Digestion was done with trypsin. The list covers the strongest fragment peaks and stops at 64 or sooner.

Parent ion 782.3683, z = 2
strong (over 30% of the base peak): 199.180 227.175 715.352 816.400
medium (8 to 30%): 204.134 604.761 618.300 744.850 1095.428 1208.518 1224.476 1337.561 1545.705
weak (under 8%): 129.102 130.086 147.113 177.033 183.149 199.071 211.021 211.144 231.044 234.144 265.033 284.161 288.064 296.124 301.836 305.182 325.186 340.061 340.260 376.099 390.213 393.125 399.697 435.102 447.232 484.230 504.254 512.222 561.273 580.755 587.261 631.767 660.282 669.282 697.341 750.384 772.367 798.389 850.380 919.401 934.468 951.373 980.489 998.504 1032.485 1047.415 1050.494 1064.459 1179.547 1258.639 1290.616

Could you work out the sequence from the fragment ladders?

Taking the precursor at m/z 782.3683 with its charge of 2+, we get a neutral mass of 1562.722 Da.

y series, read from the C-terminus, beginning at water plus a proton (19.018):
y1 147.113: +128.095 = K
y2 204.134: +57.021 = G
y3 390.213: +186.079 = W
y4 447.232: +57.019 = G
y5 504.254: +57.022 = G
y6 561.273: +57.019 = G
y7 618.300: +57.027 = G
y8 715.352: +97.052 = P
y9 816.400: +101.048 = T
y10 1224.476: +408.076 = C(+305.07)
y11 1337.561: +113.085 = L/I
End of the y ladder to MH+: 226.17 = tentatively L/I + L/I

b ions in order from the N-terminus, measured from a proton (1.007):
b2 227.175: +226.168 = tentatively L/I + L/I
b3 340.260: +113.085 = L/I

Sequence with mass gaps: <gap 226.168>LC(+305.07)TPGGGGWGK. Any L could be I.

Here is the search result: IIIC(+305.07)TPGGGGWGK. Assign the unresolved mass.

The gap of 226.168 is II, calculated 226.168.
Total: 1562.722 Da calculated, 1562.722 Da from the precursor.

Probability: 90%
Matched peaks: y(1)-H2O = 129.102 | y(1)-NH3 = 130.086 | y(1) = 147.113 | a(2) = 199.180 | y(2) = 204.134 | b(2) = 227.175 | b(3) = 340.260 | y(3) = 390.213 | y(9)-H2O(2+) = 399.697 | y(4) = 447.232 | y(5) = 504.254 | PGGGGW internal = 512.222 | y(6) = 561.273 | y(7) = 618.300 | y(11)-H2O(2+) = 660.282 | y(11)(2+) = 669.282 | y(8) = 715.352 | y(9)-H2O = 798.389 | y(9) = 816.400 | y(10) = 1224.476 | y(11) = 1337.561